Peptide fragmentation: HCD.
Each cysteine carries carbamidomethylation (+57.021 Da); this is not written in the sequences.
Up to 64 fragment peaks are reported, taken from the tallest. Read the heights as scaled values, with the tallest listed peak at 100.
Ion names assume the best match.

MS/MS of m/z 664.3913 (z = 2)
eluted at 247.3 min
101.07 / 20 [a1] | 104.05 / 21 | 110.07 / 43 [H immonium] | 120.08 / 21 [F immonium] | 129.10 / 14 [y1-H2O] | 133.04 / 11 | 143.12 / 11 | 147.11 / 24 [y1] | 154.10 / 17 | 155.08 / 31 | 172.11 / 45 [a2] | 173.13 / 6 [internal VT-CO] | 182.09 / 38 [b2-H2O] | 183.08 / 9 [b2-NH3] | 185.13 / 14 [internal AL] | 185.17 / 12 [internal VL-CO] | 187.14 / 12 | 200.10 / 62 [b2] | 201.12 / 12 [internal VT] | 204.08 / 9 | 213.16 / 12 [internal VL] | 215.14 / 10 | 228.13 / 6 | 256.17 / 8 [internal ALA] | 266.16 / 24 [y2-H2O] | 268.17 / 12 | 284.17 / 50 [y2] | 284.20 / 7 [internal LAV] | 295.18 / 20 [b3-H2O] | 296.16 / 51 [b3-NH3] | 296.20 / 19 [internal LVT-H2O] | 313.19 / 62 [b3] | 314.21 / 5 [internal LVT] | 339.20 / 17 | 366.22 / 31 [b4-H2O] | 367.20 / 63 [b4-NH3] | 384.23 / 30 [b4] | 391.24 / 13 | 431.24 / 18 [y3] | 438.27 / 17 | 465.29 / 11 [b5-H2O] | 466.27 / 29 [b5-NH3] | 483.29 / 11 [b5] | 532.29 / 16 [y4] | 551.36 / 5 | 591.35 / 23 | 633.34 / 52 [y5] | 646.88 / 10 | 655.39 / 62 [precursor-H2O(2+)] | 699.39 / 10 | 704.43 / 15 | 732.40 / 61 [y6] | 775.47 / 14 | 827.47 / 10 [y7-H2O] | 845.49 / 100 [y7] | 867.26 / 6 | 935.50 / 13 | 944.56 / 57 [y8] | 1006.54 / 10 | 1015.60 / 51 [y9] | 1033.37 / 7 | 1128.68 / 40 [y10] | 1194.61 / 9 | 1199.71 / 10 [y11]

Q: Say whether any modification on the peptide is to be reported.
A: Nope.

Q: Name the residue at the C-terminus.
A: Lysine, symbol K.

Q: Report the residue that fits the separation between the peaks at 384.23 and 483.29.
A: Observed 99.06, residue mass 99.07, matched to valine (V).

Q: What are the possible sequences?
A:
  QALAVLVTTFHK | 0.99

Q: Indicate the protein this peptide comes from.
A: Protein S100-A2 (S100A2, P29034), residues 8 to 19.

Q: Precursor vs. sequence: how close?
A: We calculate m/z 664.3903, so the error is +1.6 ppm.

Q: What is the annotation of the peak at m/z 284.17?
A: The ion observed at m/z 284.17 is y2. It represents the last 2 residues (HK), charge 1+.